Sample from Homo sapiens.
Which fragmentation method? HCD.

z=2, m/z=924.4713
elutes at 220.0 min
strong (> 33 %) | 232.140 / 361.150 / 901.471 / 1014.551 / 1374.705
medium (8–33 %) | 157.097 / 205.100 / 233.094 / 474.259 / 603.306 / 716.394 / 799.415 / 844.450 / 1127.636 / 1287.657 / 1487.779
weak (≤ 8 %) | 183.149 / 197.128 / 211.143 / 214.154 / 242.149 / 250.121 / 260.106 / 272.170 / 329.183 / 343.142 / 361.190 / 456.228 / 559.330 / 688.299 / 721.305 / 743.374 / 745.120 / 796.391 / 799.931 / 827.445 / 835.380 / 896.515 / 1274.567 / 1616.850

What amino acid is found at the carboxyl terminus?
That is arginine (R).

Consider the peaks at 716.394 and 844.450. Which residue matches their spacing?
Taking the difference yields 128.056, in agreement with glutamine (Q), residue mass 128.059.

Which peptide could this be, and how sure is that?
TMQISC[+57.0215]LLGQIELEGR, confident, 99%

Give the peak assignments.
205.100 -> a2+ | 214.154 -> internal-QI-CO | 232.140 -> y2+ | 233.094 -> b2+ | 242.149 -> internal-QI | 260.106 -> internal-MQ | 329.183 -> internal-QIS | 343.142 -> b3-H2O+ | 361.150 -> b3+ | 456.228 -> b4-H2O+ | 474.259 -> y4+ | 603.306 -> y5+ | 716.394 -> y6+ | 721.305 -> b6+ | 799.415 -> y14-H2O++ | 844.450 -> y7+ | 901.471 -> y8+ | 1014.551 -> y9+ | 1127.636 -> y10+ | 1287.657 -> y11+ | 1374.705 -> y12+ | 1487.779 -> b13+

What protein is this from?
DNA-directed RNA polymerase I subunit RPA1 (POLR1A, O95602), residues 909 to 924.

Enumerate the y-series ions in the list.
y2, y4, y5, y6, y7, y8, y9, y10, y11 and y12.